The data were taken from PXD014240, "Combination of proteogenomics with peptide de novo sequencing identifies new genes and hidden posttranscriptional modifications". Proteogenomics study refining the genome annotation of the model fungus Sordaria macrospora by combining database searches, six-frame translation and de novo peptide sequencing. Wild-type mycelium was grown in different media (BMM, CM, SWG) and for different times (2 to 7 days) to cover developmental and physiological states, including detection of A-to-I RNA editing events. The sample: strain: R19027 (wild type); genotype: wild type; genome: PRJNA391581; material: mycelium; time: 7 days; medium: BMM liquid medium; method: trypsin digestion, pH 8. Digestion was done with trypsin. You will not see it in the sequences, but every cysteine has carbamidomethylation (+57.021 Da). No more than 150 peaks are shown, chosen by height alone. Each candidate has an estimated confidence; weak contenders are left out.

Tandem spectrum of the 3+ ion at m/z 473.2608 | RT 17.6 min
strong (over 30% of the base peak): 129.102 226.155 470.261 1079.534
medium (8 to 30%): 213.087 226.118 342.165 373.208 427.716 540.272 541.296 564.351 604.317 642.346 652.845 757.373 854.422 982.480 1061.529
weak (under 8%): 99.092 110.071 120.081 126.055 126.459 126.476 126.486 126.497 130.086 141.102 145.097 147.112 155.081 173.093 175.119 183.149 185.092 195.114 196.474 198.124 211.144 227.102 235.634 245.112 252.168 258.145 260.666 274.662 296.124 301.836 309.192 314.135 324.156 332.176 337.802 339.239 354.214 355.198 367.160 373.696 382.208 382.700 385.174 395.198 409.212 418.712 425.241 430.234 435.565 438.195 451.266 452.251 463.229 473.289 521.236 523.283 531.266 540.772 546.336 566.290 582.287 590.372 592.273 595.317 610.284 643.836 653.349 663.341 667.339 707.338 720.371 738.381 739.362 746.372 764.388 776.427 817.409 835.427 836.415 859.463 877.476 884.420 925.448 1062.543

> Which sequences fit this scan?
1. IPKPGAPDTAPPEK | very high

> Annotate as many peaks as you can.
147.112 → y1
373.208 → y3
470.261 → y4
235.634 → y4 2+
541.296 → y5
642.346 → y6
757.373 → y7
854.422 → y8
427.716 → y8 2+
463.229 → y9 2+
982.480 → y10
1079.534 → y11
540.272 → y11 2+
604.317 → y12 2+
652.845 → y13 2+
435.565 → y13 3+
211.144 → b2
339.239 → b3
564.351 → b6
776.427 → b8
877.476 → b9
523.283 → b11 2+
129.102 → y1-H2O
130.086 → y1-NH3
258.145 → y2-H2O
355.198 → y3-H2O
452.251 → y4-H2O
739.362 → y7-H2O
836.415 → y8-H2O
418.712 → y8-H2O 2+
1061.529 → y11-H2O
531.266 → y11-H2O 2+
595.317 → y12-H2O 2+
643.836 → y13-H2O 2+
546.336 → b6-H2O
859.463 → b9-H2O
430.234 → b9-H2O 2+
183.149 → a2
145.097 → internal TA-CO
155.081 → internal PG
173.093 → internal TA
185.092 → internal PD-CO
195.114 → internal PP
213.087 → internal PD
226.118 → internal PGA
226.155 → internal PK
227.102 → internal PE
296.124 → internal PDT-H2O
314.135 → internal PDT
324.156 → internal PPE
354.214 → internal KPGA
385.174 → internal APDT
438.195 → internal PGAPD
451.266 → internal PKPGA
540.772 → y11 2+ iso1
653.349 → y13 2+ iso1